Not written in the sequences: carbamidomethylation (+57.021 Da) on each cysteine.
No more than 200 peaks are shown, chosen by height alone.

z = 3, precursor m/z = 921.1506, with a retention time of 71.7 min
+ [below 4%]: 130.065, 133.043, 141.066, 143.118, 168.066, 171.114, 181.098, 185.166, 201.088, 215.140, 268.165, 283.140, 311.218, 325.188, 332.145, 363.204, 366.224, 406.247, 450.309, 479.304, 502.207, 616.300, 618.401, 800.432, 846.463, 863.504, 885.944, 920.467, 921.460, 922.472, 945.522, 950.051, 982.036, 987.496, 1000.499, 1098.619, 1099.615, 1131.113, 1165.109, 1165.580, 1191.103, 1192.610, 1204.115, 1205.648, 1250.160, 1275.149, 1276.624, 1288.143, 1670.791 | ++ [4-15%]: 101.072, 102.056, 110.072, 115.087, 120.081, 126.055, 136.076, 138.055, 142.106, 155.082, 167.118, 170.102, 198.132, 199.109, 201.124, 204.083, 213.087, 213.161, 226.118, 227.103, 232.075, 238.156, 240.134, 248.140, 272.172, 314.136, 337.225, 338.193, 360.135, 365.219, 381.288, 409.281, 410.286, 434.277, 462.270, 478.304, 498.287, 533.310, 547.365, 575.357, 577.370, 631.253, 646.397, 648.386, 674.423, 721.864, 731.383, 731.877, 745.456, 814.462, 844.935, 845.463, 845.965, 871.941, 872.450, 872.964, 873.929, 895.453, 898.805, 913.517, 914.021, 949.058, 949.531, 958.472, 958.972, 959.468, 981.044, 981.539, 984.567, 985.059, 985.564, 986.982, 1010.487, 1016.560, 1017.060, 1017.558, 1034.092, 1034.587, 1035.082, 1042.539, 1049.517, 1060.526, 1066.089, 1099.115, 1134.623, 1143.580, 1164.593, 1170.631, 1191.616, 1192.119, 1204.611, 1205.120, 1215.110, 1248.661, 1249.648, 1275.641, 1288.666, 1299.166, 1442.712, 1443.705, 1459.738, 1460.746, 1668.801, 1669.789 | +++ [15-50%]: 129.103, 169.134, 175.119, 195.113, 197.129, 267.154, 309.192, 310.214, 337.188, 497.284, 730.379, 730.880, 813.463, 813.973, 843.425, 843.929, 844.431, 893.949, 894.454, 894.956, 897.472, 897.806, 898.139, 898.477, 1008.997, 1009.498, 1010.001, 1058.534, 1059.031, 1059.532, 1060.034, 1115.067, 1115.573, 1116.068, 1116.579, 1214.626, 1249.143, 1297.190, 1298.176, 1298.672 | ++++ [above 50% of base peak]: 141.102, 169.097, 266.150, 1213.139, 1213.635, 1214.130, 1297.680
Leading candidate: APPAPVIVTETPEPAMTSGVYRPPGAR
Assignment confidence: very strong, 99%
Other candidates: -
Mods: none
Molecular formula: C123H197N33O37S
Monoisotopic mass: 2760.4269 Da
Error: +1.1 ppm
Bond coverage: 14 of 26
Source protein: Protein CDV3 homolog (CDV3, Q9UKY7)
Position in protein: 149-175
Species: Homo sapiens
Observed mass: 2760.430 Da
Order not shown by the fragments: P12-E13, P14-R22, P23-A26
Fragment assignments:
- 175.119: y1
- 497.284: y5
- 1459.738: y14
- 730.379: y14++
- 843.425: y16++
- 893.949: y17++
- 958.472: y18++
- 1008.997: y19++
- 1058.534: y20++
- 1115.067: y21++
- 1164.593: y22++
- 1213.139: y23++
- 1248.661: y24++
- 1297.190: y25++
- 897.472: y26+++
- 169.097: b2
- 266.150: b3
- 337.188: b4
- 533.310: b6
- 646.397: b7
- 745.456: b8
- 1042.539: y10-NH3
- 1143.580: y11-NH3
- 1442.712: y14-NH3
- 721.864: y14-NH3++
- 1668.801: y16-NH3
- 1049.517: y20-H2O++
- 1204.115: y23-H2O++
- 1204.611: y23-NH3++
- 1288.666: y25-NH3++
- 248.140: b3-H2O
- 141.102: a2
- 238.156: a3
- 309.192: a4
- 618.401: a7
- 155.082: internal PG
- 167.118: internal PP-CO
- 169.134: internal PV-CO
- 171.114: internal TP-CO
- 181.098: internal TP-H2O
- 185.166: internal VI-CO
- 195.113: internal PP
- 197.129: internal PV
- 199.109: internal TP
- 201.124: internal VT
- 213.161: internal VI
- 226.118: internal PGA
- 227.103: internal PE
- 268.165: internal APV
- 310.214: internal PVI
- 314.136: internal TET-H2O
- 332.145: internal TET
- 363.204: internal PPAP
- 365.219: internal PAPV
- 409.281: internal PVIV
- 462.270: internal PPAPV
- 478.304: internal PAPVI
- 575.357: internal PPAPVI
- 577.370: internal PAPVIV
- 102.056: imm(E)
- 136.076: imm(Y)
- 142.106: a2 13C
- 170.102: b2 13C
- 198.132: internal PV 13C
- 267.154: b3 13C
- 311.218: internal PVI 13C
- 338.193: b4 13C
- 366.224: internal PAPV 13C
- 410.286: internal PVIV 13C
- 479.304: internal PAPVI 13C
- 498.287: y5 13C
- 730.880: y14++ 13C
- 731.383: y14++ 13C2
- 843.929: y16++ 13C
- 844.431: y16++ 13C2
- 844.935: y16++ 13C3
- 894.454: y17++ 13C
- 894.956: y17++ 13C2
- 895.453: y17++ 13C3
- 897.806: y26+++ 13C
- 898.139: y26+++ 13C2
- 898.477: y26+++ 13C3
- 958.972: y18++ 13C
- 959.468: y18++ 13C2
- 1009.498: y19++ 13C
- 1010.001: y19++ 13C2
- 1059.031: y20++ 13C
- 1059.532: y20++ 13C2
- 1060.034: y20++ 13C3
- 1115.573: y21++ 13C
- 1116.068: y21++ 13C2
- 1116.579: y21++ 13C3
- 1205.120: y23-NH3++ 13C
- 1213.635: y23++ 13C
- 1214.130: y23++ 13C2
- 1214.626: y23++ 13C3
- 1443.705: y14-NH3 13C
- 1460.746: y14 13C

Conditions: Organism(s): Homo sapiens. The sample: material: primary macrophages; treatment: uninfected; time: 6 h; extract: phosphopeptide enrichment (iron affinity); method: Q Exactive positive DDA top10 HCD, 110 min gradient. These are HCD spectra.